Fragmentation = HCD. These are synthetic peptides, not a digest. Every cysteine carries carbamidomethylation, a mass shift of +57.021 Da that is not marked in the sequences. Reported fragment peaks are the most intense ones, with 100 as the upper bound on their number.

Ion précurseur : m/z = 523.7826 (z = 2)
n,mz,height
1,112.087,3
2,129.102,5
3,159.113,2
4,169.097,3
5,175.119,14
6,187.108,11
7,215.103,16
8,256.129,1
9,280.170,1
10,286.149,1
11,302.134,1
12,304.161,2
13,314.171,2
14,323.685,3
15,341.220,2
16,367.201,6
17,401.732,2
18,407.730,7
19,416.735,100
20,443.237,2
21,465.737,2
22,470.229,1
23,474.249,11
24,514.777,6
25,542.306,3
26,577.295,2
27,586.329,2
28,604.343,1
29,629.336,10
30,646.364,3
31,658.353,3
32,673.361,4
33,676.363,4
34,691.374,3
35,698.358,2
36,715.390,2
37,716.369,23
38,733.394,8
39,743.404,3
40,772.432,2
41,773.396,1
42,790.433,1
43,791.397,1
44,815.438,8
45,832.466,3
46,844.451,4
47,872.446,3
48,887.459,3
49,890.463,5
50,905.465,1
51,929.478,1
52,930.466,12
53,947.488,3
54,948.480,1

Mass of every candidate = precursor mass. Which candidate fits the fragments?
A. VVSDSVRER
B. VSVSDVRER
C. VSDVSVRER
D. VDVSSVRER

It's D: VDVSSVRER. Matching the b and y ions to the spectrum gives 9 for A, 8 for B, 11 for C and 15 for D.

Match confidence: 99%
Fragment matches: imm. R-NH3 (112.09); y1+ (175.12); a2+ (187.11); b2+ (215.10); y4++ (280.17); y2-H2O+ (286.15); internal-DVS (302.13); y2+ (304.16); b3+ (314.17); y5++ (323.69); y6++ (367.20); y7-H2O++ (407.73); y7++ (416.74); y3-NH3+ (443.24); y8-NH3++ (465.74); b5-H2O+ (470.23); y8++ (474.25); p-H2O++ (514.78); y4-NH3+ (542.31); y5-NH3+ (629.34); y5+ (646.36); y6-H2O+ (715.39); y6-NH3+ (716.37); y6+ (733.39); b7+ (743.40); y7-NH3+ (815.44); y7+ (832.47); a8+ (844.45); b8+ (872.45); y8-H2O+ (929.48); y8-NH3+ (930.47); y8+ (947.49)